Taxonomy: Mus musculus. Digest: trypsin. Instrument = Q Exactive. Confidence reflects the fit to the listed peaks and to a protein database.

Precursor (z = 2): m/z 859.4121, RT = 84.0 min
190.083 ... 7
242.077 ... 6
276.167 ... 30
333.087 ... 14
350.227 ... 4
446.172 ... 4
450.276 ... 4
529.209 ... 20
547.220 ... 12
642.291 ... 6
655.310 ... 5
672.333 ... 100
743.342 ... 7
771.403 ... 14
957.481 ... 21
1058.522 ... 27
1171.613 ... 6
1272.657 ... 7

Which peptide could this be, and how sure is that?
[Carbamidomethyl]-DC[Carbamidomethyl]LTLTWVPPSDTR
Estimated confidence: very likely

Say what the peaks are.
| m/z | ion |
|---|---|
| 276.167 | y2 |
| 333.087 | b2 |
| 446.172 | b3 |
| 529.209 | b4-H2O |
| 547.220 | b4 |
| 642.291 | b5-H2O |
| 655.310 | y6-NH3 |
| 672.333 | y6 |
| 743.342 | b6-H2O |
| 771.403 | y7 |
| 957.481 | y8 |
| 1058.522 | y9 |
| 1171.613 | y10 |
| 1272.657 | y11 |